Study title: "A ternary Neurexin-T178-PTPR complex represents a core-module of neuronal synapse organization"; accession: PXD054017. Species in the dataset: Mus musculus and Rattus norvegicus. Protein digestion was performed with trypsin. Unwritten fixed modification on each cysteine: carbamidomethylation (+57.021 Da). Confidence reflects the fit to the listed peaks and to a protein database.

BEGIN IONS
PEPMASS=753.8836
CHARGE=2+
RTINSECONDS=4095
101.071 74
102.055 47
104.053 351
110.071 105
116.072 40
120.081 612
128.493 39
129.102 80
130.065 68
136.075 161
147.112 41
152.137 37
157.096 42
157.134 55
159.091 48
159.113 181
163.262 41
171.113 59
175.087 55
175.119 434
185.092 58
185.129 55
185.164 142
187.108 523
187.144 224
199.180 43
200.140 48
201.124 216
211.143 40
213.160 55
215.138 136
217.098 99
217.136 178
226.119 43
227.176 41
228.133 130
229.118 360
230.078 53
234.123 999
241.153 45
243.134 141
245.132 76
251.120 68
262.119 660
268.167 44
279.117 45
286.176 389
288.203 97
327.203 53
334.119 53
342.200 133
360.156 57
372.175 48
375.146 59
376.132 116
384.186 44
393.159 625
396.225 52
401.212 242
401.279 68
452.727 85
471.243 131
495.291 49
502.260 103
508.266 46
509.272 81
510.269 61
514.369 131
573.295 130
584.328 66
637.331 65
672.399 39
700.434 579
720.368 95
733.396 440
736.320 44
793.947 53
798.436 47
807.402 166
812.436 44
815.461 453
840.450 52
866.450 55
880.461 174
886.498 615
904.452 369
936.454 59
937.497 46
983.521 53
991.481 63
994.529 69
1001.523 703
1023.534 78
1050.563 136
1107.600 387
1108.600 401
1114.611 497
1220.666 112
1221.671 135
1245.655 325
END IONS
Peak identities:
y1: 175.119
y2: 288.203
y4: 514.369
y6: 700.434
y7: 815.461
y8: 886.498
y9: 1001.523
y10: 1114.611
y11: 1245.655
b2: 262.119
b3: 393.159
y7-NH3: 798.436
y9-H2O: 983.521
b3-H2O: 375.146
b3-NH3: 376.132
a2: 234.123
int LL-CO: 199.180
int LD-CO: 201.124
int EL-CO: 215.138
int ML-CO: 217.136
int LL: 227.176
int LD: 229.118
int EL: 243.134
int ML: 245.132
int FM-CO: 251.120
int FM: 279.117
int MLD: 360.156
imm(E): 102.055
imm(M): 104.053
imm(F): 120.081
Best hit: NFMLDAN(deam)GELLIR
Certainty: 99%
Elemental formula: C66H107N17O21S
Mass error: -1.4 ppm
Explained intensity: 54%
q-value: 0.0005
Residues the ladder does not order: N1-F2, G8-E9